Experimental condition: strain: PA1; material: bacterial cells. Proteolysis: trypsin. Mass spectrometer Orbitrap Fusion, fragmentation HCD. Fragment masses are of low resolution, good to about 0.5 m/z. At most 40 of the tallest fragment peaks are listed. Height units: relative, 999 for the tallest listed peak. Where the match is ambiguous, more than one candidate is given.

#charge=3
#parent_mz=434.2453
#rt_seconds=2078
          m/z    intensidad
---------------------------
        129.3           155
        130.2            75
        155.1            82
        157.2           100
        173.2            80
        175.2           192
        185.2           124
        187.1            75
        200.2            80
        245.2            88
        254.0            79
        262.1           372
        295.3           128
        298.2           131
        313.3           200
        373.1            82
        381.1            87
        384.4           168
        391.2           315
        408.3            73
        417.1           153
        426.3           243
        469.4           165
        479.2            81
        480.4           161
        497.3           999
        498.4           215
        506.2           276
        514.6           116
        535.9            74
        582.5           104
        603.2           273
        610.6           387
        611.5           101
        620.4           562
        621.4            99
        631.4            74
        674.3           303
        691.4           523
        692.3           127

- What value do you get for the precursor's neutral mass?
  It is 1299.714 Da, since (m/z − 1.00728) × 3 gives that value.

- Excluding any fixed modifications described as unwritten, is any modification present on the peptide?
  None.

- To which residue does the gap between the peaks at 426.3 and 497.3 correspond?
  The gap comes to 71.0. The residue that fits is alanine (A), residue mass 71.0.

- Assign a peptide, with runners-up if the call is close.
  KALLAIANDESR
ID confidence: 99%
Next best: nothing close

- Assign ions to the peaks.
  * 157.2 = b3++ or y1-H2O
* 175.2 = y1
* 200.2 = b2
* 245.2 = y2-NH3
* 254.0 = y4++
* 262.1 = y2
* 295.3 = b3-H2O
* 313.3 = b3
* 391.2 = y3
* 408.3 = b4-H2O
* 426.3 = b4
* 469.4 = a5
* 480.4 = b5-NH3
* 497.3 = b5
* 498.4 = b5 M+1
* 506.2 = y4
* 603.2 = y5-NH3
* 610.6 = b6
* 611.5 = b6 M+1
* 620.4 = y5
* 621.4 = y5 M+1
* 691.4 = y6
* 692.3 = y6 M+1

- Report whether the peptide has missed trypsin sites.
  Count: 1. Location: after K1.

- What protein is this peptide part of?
  Small ribosomal subunit protein uS14 (rpsN, A9W4S7), residues 25 to 36.